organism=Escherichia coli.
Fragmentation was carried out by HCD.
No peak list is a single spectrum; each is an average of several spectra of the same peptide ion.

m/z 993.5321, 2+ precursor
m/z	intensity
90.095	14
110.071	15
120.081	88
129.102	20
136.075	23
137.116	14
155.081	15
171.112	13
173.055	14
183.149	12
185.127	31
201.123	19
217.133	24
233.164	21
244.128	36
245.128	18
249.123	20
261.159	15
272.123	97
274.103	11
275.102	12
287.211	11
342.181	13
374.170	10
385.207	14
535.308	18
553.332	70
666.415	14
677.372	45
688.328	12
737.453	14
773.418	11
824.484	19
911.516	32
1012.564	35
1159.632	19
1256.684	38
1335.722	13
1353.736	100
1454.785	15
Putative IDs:
1. DGVLFTPPFTSSALPGITR(+10) (confidence 99%)
Chemical formula: C85[13C]6H142N18[15N]4O27; Calculated monoisotopic mass: 1985.0497 Da; Bond coverage: 14 of 18; Residues the ladder does not order: D1-G2, P15-T18
Assignments: y1 (185.13) | y5 (553.33) | y6 (666.42) | y7 (737.45) | y8 (824.48) | y9 (911.52) | y10 (1012.56) | y11 (1159.63) | y12 (1256.68) | y13 (1353.74) | y13²⁺ (677.37) | y14 (1454.79) | b2 (173.06) | b3 (272.12) | b4 (385.21) | y13-H2O (1335.72) | a3 (244.13) | internal PG (155.08) | internal GI (171.11) | internal PF-CO (217.13) | internal LF-CO (233.16) | internal PF (245.13) | internal FT (249.12) | internal LF (261.16) | internal PPF (342.18) | immonium F (120.08)